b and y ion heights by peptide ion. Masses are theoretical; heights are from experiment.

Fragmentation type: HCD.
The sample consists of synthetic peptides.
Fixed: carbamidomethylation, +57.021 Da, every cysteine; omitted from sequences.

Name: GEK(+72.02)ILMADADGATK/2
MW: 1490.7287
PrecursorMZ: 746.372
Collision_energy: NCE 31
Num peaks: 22
147.113 87 y1
187.071 71 b2
248.160 87 y2
319.198 25 y3
376.219 205 y4
387.187 999 b3
491.246 65 y5
500.271 193 b4
553.282 14 y11^2
562.283 155 y6
613.356 78 b5
622.795 2 b12^2
677.310 108 y7
744.396 18 b6
748.347 219 y8
815.433 18 b7
879.388 339 y9
930.460 3 b8
992.472 503 y10
1105.556 175 y11
1244.583 1 b12
1305.672 4 y12

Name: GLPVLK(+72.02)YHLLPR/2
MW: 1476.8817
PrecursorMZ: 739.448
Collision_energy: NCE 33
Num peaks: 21
171.113 64 b2
175.119 311 y1
268.166 192 b3
272.172 519 y2
367.234 100 b4
385.256 278 y3
399.735 37 y6^2
480.318 78 b5
498.340 243 y4
499.793 72 y7^2
556.335 250 y8^2
605.869 52 y9^2
635.399 395 y5
654.395 999 y10^2
798.462 719 y6
843.497 81 b7
998.578 742 y7
1093.641 70 b9
1111.662 829 y8
1210.731 261 y9
1307.783 359 y10

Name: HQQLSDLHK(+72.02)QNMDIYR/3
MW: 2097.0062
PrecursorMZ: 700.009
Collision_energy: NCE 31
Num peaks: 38
175.119 677 y1
254.137 23 b4^2
266.125 999 b2
338.182 223 y2
349.171 52 y5^2
355.167 158 b6^2
394.183 47 b3
451.266 684 y3
470.221 15 y7^2
480.238 189 b8^2
507.267 165 b4
566.293 150 y4
570.279 91 y8^2
580.296 487 b9^2
594.299 246 b5
638.809 450 y9^2
695.351 874 y10^2
697.334 113 y5
701.347 275 b11^2
709.326 806 b6
752.864 88 y11^2
766.867 64 b12^2
796.380 307 y12^2
811.377 226 y6
822.410 449 b7
824.381 431 b13^2
852.922 153 y13^2
880.923 42 b14^2
916.952 204 y14^2
939.435 917 y7
959.469 146 b8
962.455 15 b15^2
980.981 279 y15^2
1139.551 787 y8
1159.585 39 b9
1276.610 210 y9
1287.644 28 b10
1389.694 56 y10

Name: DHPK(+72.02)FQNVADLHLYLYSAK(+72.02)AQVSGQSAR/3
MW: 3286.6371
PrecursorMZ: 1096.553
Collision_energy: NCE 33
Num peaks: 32
175.119 186 y1
253.093 999 b2
333.188 44 y3
518.268 74 y5
519.754 73 b8^2
550.262 87 b4
605.300 192 y6
697.330 70 b5
704.369 126 y7
737.857 454 b12^2
769.402 48 y14^2
794.399 255 b13^2
832.427 228 y8
875.931 172 b14^2
903.464 451 y9
932.473 67 b15^2
939.432 71 b7
1014.005 50 b16^2
1038.500 79 b8
1103.580 230 y10
1109.537 46 b9
1174.617 232 y11
1224.564 249 b10
1261.650 599 y12
1337.648 354 b11
1369.698 74 y24^2
1424.713 524 y13
1518.283 108 y26^2
1537.797 285 y14
1700.860 367 y15
1813.944 134 y16
1951.003 57 y17

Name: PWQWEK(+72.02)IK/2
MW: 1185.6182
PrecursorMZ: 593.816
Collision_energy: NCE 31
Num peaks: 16
147.113 478 y1
260.197 137 y2
284.139 999 b2
295.181 30 y4^2
388.221 8 y5^2
412.198 382 b3
452.250 23 y6^2
460.313 302 y3
545.290 80 y7^2
589.356 243 y4
727.320 97 b5
775.435 594 y5
903.493 694 y6
927.436 42 b6
1040.520 20 b7
1089.573 431 y7

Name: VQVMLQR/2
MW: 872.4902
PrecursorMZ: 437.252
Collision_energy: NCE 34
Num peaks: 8
175.119 251 y1
228.134 648 b2
303.178 99 y2
327.203 32 b3
416.262 168 y3
547.302 419 y4
646.370 999 y5
774.429 159 y6

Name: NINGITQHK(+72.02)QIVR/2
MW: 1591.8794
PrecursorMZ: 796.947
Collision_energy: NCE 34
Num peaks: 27
175.119 297 y1
228.134 338 b2
274.187 122 y2
342.177 74 b3
387.271 112 y3
399.199 278 b4
426.756 83 y6^2
512.283 36 b5
515.330 217 y4
541.309 121 y8^2
597.851 32 y9^2
613.330 15 b6
626.362 103 y10^2
683.383 319 y11^2
715.446 355 y5
739.926 54 y12^2
852.505 495 y6
878.448 46 b8
980.564 304 y7
1078.564 41 b9
1081.611 999 y8
1194.695 103 y9
1206.623 30 b10
1251.717 373 y10
1319.707 20 b11
1365.760 592 y11
1418.775 16 b12

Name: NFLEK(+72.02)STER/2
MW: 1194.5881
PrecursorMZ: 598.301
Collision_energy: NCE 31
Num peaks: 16
175.119 999 y1
262.119 934 b2
304.162 85 y2
375.203 253 b3
396.200 35 b6^2
405.209 138 y3
467.746 92 y7^2
492.241 231 y4
504.245 83 b4
511.245 67 b8^2
541.280 55 y8^2
692.357 530 y5
704.361 128 b5
821.400 841 y6
934.484 938 y7
1081.552 90 y8

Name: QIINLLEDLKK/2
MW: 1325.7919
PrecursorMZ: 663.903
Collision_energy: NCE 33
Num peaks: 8
147.113 497 y1
242.150 195 b2
275.208 167 y2
388.292 158 y3
503.319 178 y4
632.361 185 y5
745.445 555 y6
858.529 999 y7

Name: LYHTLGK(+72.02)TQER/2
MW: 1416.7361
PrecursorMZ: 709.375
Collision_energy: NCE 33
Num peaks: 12
175.119 106 y1
277.155 32 b2
414.214 394 b3
515.261 161 b4
533.268 103 y4
571.302 574 y9^2
733.384 90 y5
790.405 623 y6
903.489 681 y7
986.531 131 b8
1004.537 999 y8
1141.596 171 y9

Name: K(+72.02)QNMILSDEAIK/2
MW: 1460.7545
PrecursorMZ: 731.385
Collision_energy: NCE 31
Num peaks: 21
147.113 999 y1
260.197 177 y2
329.182 610 b2
331.234 92 y3
443.225 382 b3
444.236 451 b7^2
460.277 268 y4
566.271 80 b9^2
567.297 53 y10^2
574.265 298 b4
662.336 395 y6
687.349 131 b5
775.420 505 y7
800.433 91 b6
887.466 95 b7
888.504 353 y8
1019.544 37 y9
1131.535 86 b9
1133.587 639 y10
1202.572 33 b10
1261.646 86 y11

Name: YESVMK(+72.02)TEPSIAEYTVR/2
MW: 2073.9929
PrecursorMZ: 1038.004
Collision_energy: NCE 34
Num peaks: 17
175.119 212 y1
274.187 37 y2
293.113 245 b2
375.235 38 y3
380.145 206 b3
479.214 29 b4
518.277 31 y9^2
538.298 151 y4
667.341 49 y5
738.378 101 y6
851.462 39 y7
938.494 25 y8
1035.547 999 y9
1164.589 286 y10
1265.637 566 y11
1465.753 276 y12
1596.794 205 y13

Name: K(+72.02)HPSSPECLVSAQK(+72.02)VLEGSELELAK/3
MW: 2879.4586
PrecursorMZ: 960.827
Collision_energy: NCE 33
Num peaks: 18
147.113 329 y1
218.150 208 y2
331.234 222 y3
338.182 528 b2
418.201 100 b7^2
435.235 71 b3
460.277 170 y4
522.267 88 b4
573.361 130 y5
609.299 221 b5
789.435 169 y7
835.394 124 b7
846.457 880 y8
975.499 458 y9
1088.583 999 y10
1187.652 547 y11
1294.610 107 b11
1387.768 100 y12

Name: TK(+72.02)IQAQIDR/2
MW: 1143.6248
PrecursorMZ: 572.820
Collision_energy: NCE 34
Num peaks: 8
175.119 896 y1
290.146 144 y2
403.230 167 y3
428.250 49 b7^2
531.289 255 y4
602.326 838 y5
730.384 999 y6
843.468 488 y7